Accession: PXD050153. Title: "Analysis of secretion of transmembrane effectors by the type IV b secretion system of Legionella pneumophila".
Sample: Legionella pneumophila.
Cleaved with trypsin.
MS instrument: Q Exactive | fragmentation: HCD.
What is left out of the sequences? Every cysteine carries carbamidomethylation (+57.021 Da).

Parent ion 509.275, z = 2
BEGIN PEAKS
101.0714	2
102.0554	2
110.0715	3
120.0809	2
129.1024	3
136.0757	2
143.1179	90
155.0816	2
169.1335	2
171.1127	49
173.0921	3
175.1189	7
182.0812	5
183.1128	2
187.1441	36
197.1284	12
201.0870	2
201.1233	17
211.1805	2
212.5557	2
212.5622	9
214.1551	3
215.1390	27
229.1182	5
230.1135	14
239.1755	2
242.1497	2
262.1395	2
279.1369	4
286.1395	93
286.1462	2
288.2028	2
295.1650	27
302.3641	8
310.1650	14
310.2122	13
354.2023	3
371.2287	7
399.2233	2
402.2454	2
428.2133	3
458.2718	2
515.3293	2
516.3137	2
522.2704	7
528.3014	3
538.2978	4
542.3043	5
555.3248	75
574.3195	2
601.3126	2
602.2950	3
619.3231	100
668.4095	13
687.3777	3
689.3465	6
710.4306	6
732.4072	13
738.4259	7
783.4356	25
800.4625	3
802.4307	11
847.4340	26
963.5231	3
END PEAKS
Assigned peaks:
| m/z | ion |
|---|---|
| 175.1189 | y1 +R |
| 288.2028 | y2 +I |
| 522.2704 | y4 +SM[+15.9949] |
| 619.3231 | y5 +P |
| 310.1650 | y5++ |
| 732.4072 | y6 +L |
| 847.4340 | y7 +D |
| 171.1127 | b2 +GI |
| 286.1395 | b3 +D |
| 399.2233 | b4 +L |
| 458.2718 | y4-CH4SO |
| 555.3248 | y5-CH4SO |
| 601.3126 | y5-H2O |
| 602.2950 | y5-NH3 |
| 668.4095 | y6-CH4SO |
| 783.4356 | y7-CH4SO |
| 143.1179 | a2 |
| 371.2287 | a4 |
| 201.1233 | internal ID-CO |
| 229.1182 | internal ID |
Proposed peptide: GIDLPSM[+15.9949]IR (very high)
Modified residues: oxidation on M7
Elemental formula: C43H76N12O14S
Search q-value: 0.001